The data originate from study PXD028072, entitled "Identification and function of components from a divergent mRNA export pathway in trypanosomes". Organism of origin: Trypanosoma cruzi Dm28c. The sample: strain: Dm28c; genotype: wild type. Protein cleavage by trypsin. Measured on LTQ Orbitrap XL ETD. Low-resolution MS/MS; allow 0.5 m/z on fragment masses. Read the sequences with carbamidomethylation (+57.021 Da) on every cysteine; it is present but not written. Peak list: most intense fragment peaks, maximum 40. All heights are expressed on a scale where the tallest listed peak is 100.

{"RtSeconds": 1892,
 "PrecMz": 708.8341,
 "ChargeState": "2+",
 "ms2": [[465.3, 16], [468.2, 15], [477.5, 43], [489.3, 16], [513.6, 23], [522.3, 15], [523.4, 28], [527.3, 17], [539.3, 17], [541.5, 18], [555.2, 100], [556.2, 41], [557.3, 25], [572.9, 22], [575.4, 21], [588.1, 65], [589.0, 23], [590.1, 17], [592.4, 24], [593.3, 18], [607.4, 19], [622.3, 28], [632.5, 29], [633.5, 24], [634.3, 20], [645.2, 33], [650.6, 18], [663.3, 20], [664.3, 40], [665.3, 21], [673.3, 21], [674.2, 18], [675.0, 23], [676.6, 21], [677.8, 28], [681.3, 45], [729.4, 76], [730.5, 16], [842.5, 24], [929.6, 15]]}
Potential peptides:
* EIMNSIHDACVK | very strong, 99%
Calculated monoisotopic mass: 1415.6537 Da
Error: -0.1 ppm
Explained intensity: 27%
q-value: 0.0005
Source protein: glutamate dehydrogenase (NADP(+)) (TCDM_10134, V5AND5)
Position in protein: 236-247
Measured neutral mass: 1415.654 Da
Identified fragments: 729.4 (y6+), 588.1 (y10++), 477.5 (y4+), 842.5 (y7+), 592.4 (y5+), 575.4 (b5+), 730.5 (y6+ isotope), 465.3 (y8++), 929.6 (y8+)